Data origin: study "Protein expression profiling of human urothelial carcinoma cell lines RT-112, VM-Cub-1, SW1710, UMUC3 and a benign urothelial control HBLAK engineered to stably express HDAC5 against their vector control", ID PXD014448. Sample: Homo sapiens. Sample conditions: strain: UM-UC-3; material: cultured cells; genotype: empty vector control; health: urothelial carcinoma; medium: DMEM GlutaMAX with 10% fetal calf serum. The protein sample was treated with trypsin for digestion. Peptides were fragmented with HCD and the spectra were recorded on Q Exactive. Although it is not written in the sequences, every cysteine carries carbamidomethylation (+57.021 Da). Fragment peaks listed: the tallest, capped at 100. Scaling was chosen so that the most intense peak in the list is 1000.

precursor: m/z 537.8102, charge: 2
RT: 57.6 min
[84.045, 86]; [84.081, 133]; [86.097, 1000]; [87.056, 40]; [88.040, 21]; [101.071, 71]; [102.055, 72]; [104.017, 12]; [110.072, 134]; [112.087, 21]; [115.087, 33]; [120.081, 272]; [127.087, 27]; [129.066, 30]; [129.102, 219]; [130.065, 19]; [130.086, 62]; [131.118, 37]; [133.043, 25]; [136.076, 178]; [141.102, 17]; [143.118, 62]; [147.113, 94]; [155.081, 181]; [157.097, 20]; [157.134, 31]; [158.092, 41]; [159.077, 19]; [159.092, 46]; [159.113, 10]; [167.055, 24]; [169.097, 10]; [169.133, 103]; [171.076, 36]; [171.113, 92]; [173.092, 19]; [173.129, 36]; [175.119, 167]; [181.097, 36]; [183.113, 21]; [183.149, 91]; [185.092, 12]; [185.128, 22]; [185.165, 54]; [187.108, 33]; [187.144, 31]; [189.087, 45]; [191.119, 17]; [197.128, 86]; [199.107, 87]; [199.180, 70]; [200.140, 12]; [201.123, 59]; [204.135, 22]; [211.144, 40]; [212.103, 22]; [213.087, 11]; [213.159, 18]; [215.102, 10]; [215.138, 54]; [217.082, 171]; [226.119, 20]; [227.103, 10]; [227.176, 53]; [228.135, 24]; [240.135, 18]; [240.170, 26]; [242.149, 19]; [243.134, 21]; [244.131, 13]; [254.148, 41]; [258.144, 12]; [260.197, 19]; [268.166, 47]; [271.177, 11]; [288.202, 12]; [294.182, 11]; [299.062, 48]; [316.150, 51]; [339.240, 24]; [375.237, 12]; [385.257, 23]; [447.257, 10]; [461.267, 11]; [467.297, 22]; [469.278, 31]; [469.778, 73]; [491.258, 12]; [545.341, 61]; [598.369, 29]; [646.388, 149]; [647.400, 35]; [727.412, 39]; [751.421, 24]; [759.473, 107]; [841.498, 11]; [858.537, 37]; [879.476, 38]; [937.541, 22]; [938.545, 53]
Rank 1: TDVLTGLSIR
Certainty: 0.99
Modified residues: none
Error: -2.1 ppm
Explained intensity: 33%
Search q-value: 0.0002
Protein: Sterile alpha motif domain-containing protein 1 (SAMD1, Q6SPF0)
Position in protein: 499-508
Order not fixed by the main ion series: T1-D2, G6-L7
Assigned peaks: 86.097 [immonium L/I], 88.040 [immonium D], 112.087 [immonium R-NH3], 158.092 [y1-NH3], 175.119 [y1], 189.087 [a2], 217.082 [b2], 240.135 [internal-GLS-H2O], 258.144 [internal-GLS], 271.177 [y2-NH3], 288.202 [y2], 316.150 [b3], 375.237 [y3], 545.341 [y5], 646.388 [y6], 759.473 [y7], 858.537 [y8]